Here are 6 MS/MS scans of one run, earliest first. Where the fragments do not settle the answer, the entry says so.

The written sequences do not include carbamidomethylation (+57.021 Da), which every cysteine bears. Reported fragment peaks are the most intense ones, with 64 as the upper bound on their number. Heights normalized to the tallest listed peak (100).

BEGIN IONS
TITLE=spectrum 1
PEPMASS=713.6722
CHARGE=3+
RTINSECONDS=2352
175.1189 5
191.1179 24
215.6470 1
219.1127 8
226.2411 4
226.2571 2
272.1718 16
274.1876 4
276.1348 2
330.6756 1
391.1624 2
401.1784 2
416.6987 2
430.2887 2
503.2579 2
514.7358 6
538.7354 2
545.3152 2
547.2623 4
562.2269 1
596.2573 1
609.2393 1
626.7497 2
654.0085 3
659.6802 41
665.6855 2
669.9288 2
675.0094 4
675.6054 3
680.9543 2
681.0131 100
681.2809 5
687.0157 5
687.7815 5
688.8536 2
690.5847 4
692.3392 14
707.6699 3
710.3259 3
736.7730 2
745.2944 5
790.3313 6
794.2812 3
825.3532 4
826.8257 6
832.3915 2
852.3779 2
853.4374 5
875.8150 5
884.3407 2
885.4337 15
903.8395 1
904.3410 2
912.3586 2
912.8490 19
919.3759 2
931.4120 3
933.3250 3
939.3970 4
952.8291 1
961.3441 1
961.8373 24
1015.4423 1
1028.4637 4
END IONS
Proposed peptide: RDELRPVNASTGSAM[+15.9949]VS[+79.9663]PR (0.50)
Peaks accounted for:
- 175.1189: y(1)
- 272.1718: y(2)
- 401.1784: b(3)
- 681.0131: prec-98^3+
- 692.3392: b(13)^2+
- 707.6699: prec-18^3+
- 885.4337: b(17)-98^2+

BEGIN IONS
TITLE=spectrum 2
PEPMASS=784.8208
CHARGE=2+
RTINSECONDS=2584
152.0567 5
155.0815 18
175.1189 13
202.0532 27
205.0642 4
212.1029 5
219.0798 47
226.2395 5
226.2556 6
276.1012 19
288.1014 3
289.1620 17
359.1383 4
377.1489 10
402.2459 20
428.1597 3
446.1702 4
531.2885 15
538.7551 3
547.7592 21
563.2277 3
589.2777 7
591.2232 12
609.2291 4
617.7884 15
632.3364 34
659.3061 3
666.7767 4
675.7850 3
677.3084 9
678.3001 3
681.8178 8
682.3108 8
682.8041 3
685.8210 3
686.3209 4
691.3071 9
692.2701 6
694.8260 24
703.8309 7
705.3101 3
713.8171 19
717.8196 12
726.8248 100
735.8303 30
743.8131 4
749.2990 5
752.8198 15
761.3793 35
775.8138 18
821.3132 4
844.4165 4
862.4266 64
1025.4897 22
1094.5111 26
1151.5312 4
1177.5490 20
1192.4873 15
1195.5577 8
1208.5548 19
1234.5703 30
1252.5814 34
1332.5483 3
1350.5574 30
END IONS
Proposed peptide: AM[+15.9949]GTS[+79.9663]YTETELNR (0.99)
Mass error: +2.9 ppm; Explained intensity: 59%; Bond coverage: 12 of 12; Protein match: Probable calcium-binding protein CML27 (CML27, Q9LE22); Residues the ladder does not order: none
Peaks accounted for:
- 155.0815: b(2)-64
- 175.1189: y(1)
- 205.0642: internal-M[+15.9949]G
- 212.1029: b(3)-64
- 219.0798: b(2)
- 276.1012: b(3)
- 289.1620: y(2)
- 359.1383: b(4)-18
- 377.1489: b(4)
- 402.2459: y(3)
- 446.1702: b(5)-98
- 531.2885: y(4)
- 547.7592: y(9)-98^2+
- 609.2291: b(6)-98
- 632.3364: y(5)
- 666.7767: y(11)-18^2+
- 675.7850: y(11)^2+
- 735.8303: prec-98^2+
- 749.2990: y(12)^2+
- 752.8198: prec-64^2+
- 761.3793: y(6)
- 775.8138: prec-18^2+
- 844.4165: y(7)-18
- 862.4266: y(7)
- 1025.4897: y(8)
- 1094.5111: y(9)-98
- 1192.4873: y(9)
- 1195.5577: y(10)-98
- 1252.5814: y(11)-98
- 1332.5483: y(11)-18
- 1350.5574: y(11)

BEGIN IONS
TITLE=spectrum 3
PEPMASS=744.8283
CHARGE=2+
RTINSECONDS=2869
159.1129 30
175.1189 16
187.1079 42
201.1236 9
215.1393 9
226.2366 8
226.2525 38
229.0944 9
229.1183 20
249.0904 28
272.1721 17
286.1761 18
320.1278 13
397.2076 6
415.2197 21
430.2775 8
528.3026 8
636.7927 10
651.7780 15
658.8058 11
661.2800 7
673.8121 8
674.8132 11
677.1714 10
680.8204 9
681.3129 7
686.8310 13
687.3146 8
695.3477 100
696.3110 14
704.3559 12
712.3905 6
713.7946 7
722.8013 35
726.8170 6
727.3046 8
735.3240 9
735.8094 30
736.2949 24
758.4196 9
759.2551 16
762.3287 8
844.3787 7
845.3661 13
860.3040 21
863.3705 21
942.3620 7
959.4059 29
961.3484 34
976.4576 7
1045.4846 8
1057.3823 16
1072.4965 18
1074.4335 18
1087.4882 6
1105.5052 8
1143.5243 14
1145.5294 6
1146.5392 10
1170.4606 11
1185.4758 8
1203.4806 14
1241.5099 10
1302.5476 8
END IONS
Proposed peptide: SVVELTTGSS[+79.9663]EDGK (0.60); alternatively SVVELTTGS[+79.9663]SEDGK (0.35)
The peaks do not settle the modification site.
Peaks accounted for, assuming the first:
- 159.1129: a(2)
- 187.1079: b(2)
- 286.1761: b(3)
- 397.2076: b(4)-18
- 415.2197: b(4)
- 528.3026: b(5)
- 651.7780: y(12)^2+
- 661.2800: y(7)-98
- 712.3905: b(7)-18
- 759.2551: y(7)
- 762.3287: y(8)-98
- 860.3040: y(8)
- 863.3705: y(9)-98
- 961.3484: y(9)
- 976.4576: y(10)-98
- 1074.4335: y(10)
- 1105.5052: y(11)-98
- 1185.4758: y(11)-18
- 1203.4806: y(11)
- 1302.5476: y(12)

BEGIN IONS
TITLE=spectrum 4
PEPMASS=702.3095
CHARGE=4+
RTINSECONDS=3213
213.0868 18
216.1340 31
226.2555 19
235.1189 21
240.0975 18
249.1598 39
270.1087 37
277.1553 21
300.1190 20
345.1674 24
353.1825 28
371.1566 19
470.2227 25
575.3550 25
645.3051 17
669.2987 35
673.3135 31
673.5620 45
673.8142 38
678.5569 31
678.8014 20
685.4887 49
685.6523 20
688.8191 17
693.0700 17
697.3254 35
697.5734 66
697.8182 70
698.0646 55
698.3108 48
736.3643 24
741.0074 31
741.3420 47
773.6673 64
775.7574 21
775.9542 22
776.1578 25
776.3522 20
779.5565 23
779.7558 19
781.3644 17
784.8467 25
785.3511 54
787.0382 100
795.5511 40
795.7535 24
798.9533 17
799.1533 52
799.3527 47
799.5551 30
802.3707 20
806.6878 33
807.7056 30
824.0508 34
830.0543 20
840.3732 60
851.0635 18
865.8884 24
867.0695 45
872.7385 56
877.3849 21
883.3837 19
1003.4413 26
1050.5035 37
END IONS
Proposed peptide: GTETVSKPVM[+15.9949]DNGSGDS[+79.9663]DDDKPLAFK (0.75); alternatively GTETVSKPVM[+15.9949]DNGS[+79.9663]GDSDDDKPLAFK (0.10)
The peaks do not settle the modification site.
Peaks accounted for, assuming the first:
- 270.1087: b(3)-18
- 277.1553: y(2)-17
- 371.1566: b(4)-18
- 470.2227: b(5)-18
- 575.3550: y(5)
- 645.3051: y(12)-98^2+
- 688.8191: y(13)-98^2+
- 773.6673: y(21)^3+
- 806.6878: y(22)^3+
- 840.3732: y(23)^3+
- 883.3837: y(24)^3+
- 1003.4413: y(19)-98^2+

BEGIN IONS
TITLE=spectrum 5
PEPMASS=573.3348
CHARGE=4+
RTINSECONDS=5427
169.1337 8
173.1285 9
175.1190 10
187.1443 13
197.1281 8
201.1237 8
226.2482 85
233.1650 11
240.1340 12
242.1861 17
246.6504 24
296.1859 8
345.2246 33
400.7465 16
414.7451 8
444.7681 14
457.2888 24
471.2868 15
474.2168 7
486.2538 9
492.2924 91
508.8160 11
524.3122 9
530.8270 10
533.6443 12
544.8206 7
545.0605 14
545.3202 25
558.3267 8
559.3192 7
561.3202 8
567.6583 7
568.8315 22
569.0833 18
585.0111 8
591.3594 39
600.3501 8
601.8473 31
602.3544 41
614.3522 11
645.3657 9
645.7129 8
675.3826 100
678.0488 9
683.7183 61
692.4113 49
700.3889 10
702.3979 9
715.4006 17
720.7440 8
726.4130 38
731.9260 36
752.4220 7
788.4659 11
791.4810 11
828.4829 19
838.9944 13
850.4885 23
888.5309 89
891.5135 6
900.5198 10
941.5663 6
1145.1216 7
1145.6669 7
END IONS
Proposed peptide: IKDEKTLLFGEKPVTVFGIR (0.99)
Mass error: +0.2 ppm; Explained intensity: 75%; Bond coverage: 17 of 19; Residues the ladder does not order: D3-E4, G18-I19
Peaks accounted for:
- 169.1337: internal-PV-28
- 173.1285: internal-VT-28
- 175.1190: y(1)
- 197.1281: internal-PV
- 201.1237: internal-VT
- 242.1861: b(2)
- 246.6504: y(4)^2+
- 296.1859: y(5)^2+
- 345.2246: y(3)
- 414.7451: b(7)^2+
- 444.7681: y(8)^2+
- 471.2868: b(8)^2+
- 474.2168: internal-DEKT
- 486.2538: b(4)
- 492.2924: y(4)
- 508.8160: y(9)^2+
- 533.6443: b(14)^3+
- 544.8206: b(9)^2+
- 545.0605: y(19)^4+
- 568.8315: prec-18^4+
- 569.0833: prec-17^4+
- 591.3594: y(5)
- 600.3501: b(16)^3+
- 601.8473: y(11)^2+
- 602.3544: y(16)^3+
- 614.3522: b(5)
- 675.3826: y(12)^2+
- 683.7183: y(18)^3+
- 692.4113: y(6)
- 715.4006: b(6)
- 726.4130: y(19)^3+
- 731.9260: y(13)^2+
- 788.4659: y(14)^2+
- 791.4810: y(7)
- 828.4829: b(7)
- 838.9944: y(15)^2+
- 850.4885: b(15)^2+
- 888.5309: y(8)
- 891.5135: b(16)-17^2+
- 941.5663: b(8)
- 1145.6669: b(10)

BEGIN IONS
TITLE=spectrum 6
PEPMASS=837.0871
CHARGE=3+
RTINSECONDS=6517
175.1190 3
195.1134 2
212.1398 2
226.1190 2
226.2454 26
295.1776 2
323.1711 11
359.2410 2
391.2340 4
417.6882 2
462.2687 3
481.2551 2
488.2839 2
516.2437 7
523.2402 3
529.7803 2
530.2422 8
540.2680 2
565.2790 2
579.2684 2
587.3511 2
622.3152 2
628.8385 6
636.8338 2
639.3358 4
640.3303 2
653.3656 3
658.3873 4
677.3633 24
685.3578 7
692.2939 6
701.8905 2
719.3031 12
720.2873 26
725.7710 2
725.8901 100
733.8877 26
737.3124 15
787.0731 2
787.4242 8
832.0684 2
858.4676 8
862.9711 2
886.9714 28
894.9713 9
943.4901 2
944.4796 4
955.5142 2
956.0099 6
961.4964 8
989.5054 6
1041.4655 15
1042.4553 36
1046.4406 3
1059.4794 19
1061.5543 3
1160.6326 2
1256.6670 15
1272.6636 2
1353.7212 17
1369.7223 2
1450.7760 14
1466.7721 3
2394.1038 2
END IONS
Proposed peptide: QRS[+79.9663]WVPPQPPPVAMAEAVEAIR (0.99)
Mass error: +1.8 ppm; Explained intensity: 75%; Bond coverage: 13 of 21; Protein match: Peroxisomal membrane protein PEX14 (PEX14, Q9FXT6); Residues the ladder does not order: Q1-V5, P7-Q8, P11-A13, A20-I21
Peaks accounted for:
- 175.1190: y(1)
- 195.1134: internal-PP
- 226.1190: internal-PQ
- 323.1711: internal-PPQ
- 359.2410: y(3)
- 391.2340: internal-PPPV
- 417.6882: b(6)^2+
- 462.2687: internal-PPPVA
- 481.2551: b(8)-98^2+
- 488.2839: y(4)
- 529.7803: b(9)-98^2+
- 530.2422: b(8)^2+
- 540.2680: b(4)-98
- 587.3511: y(5)
- 628.8385: y(12)^2+
- 639.3358: b(5)-98
- 658.3873: y(6)
- 677.3633: y(13)^2+
- 719.3031: b(5)-18
- 720.2873: b(5)-17
- 725.8901: y(14)^2+
- 737.3124: b(5)
- 787.4242: y(7)
- 858.4676: y(8)
- 886.9714: y(17)^2+
- 961.4964: b(8)-98
- 989.5054: y(9)
- 1041.4655: b(8)-18
- 1042.4553: b(8)-17
- 1059.4794: b(8)
- 1256.6670: y(12)
- 1353.7212: y(13)
- 1450.7760: y(14)

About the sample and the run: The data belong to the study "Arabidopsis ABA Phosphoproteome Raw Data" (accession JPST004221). This one is from Arabidopsis thaliana. Digestion was done with trypsin. Instrument: Q Exactive, HCD.